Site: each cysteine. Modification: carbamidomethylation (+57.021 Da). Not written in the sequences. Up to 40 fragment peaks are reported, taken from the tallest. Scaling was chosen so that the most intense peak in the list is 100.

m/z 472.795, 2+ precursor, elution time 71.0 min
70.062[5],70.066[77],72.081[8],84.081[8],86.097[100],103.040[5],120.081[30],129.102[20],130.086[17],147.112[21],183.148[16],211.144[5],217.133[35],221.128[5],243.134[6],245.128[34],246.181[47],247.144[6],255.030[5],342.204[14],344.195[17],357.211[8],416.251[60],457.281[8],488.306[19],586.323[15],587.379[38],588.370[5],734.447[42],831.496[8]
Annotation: 147.112 = y1 +K, 246.181 = y2 +V, 488.306 = y4 +IE, 587.379 = y5 +V, 734.447 = y6 +F, 831.496 = y7 +P, 416.251 = y7++, 211.144 = b2 +IP, 457.281 = b4 +FV, 129.102 = y1-H2O, 130.086 = y1-NH3, 357.211 = y3-H2O, 183.148 = a2, 217.133 = int PF-CO, 243.134 = int IE, 245.128 = int PF, 247.144 = int FV, 342.204 = int VIE, 344.195 = int PFV, 586.323 = int PFVIE, 70.066 = immonium P, 72.081 = immonium V, 84.081 = immonium K-NH3, 86.097 = immonium L/I, 120.081 = immonium F
Putative peptide: IPFVIEVK
Probability correct: 99%
Other candidates: none in contention
Modified residues: none
Calculated mass: 943.5743 Da
Measured neutral mass: 943.575 Da
Residues the ladder does not order: I5-E6

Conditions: The sample was sourced from Dreissena polymorpha. The protein sample was treated with trypsin for digestion. Instrument for these spectra: Q Exactive HF.